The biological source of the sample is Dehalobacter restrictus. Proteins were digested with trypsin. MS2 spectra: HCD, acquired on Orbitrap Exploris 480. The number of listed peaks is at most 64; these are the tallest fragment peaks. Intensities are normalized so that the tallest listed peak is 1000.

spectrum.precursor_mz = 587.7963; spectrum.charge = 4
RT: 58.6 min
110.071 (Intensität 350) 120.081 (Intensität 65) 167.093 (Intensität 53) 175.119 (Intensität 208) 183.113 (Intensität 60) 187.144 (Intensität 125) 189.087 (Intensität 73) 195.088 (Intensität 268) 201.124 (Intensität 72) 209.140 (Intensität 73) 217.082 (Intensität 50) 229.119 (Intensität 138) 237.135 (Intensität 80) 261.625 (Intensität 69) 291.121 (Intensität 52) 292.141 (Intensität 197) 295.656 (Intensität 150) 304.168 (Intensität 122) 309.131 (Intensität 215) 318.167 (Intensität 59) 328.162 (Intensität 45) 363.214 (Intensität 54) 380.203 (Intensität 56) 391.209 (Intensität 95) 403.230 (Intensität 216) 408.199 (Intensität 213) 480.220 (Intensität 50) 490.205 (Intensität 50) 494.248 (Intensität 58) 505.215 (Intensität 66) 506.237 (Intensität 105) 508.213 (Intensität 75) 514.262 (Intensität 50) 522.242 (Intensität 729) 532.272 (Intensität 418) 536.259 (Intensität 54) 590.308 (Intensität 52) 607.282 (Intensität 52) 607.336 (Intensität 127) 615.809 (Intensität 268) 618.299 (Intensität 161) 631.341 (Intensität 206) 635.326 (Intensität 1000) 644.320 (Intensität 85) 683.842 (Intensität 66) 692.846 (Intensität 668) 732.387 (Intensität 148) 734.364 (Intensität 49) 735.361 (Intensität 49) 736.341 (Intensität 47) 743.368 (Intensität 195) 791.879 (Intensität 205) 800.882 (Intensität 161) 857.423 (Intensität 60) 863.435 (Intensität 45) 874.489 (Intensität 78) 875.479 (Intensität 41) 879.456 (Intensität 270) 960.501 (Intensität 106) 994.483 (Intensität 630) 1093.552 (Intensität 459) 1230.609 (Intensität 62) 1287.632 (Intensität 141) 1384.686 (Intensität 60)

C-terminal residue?
It is arginine (R).

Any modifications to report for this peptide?
None to report.

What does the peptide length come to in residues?
It has 21 residues.

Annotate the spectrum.
y1 +R = 175.119, y3 +VE = 403.230, y4 +E = 532.272, y5 +V = 631.341, y6 +T = 732.387, y7 +F = 879.456, y8 +D = 994.483, y9 +V = 1093.552, y10 +H = 1230.609, y10++ = 615.809, y11 +G = 1287.632, y11++ = 644.320, y12 +P = 1384.686, y12++ = 692.846, y13++ +T = 743.368, y14++ +D = 800.882, y15++ +I = 857.423, b2 +GH = 195.088, b3 +N = 309.131, b4 +V = 408.199, b5 +N = 522.242, b5++ = 261.625, b6 +I = 635.326, b6++ = 318.167, b8 +ID = 863.435, b14++ = 735.361, y4-H2O = 514.262, y12-H2O++ = 683.842, y13-H2O++ = 734.364, y14-H2O++ = 791.879, b3-H2O = 291.121, b5-NH3 = 505.215, b6-NH3 = 618.299, a2 = 167.093, a4 = 380.203, a5 = 494.248, internal-TV-H2O = 183.113, internal-DT-CO = 189.087, internal-TV = 201.124, internal-HV-CO = 209.140, internal-DT = 217.082, internal-ID = 229.119, internal-HV = 237.135, internal-PGH = 292.141, internal-NVN = 328.162, internal-PGHV = 391.209, internal-PGHVD = 506.237, imm(H) = 110.071, imm(F) = 120.081

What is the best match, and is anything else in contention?
GHNVNIIDTPGHVDFTVEVER
Estimated probability: 0.99

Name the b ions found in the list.
b2, b3, b4, b5, b6, b8 and b14.

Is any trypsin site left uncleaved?
No.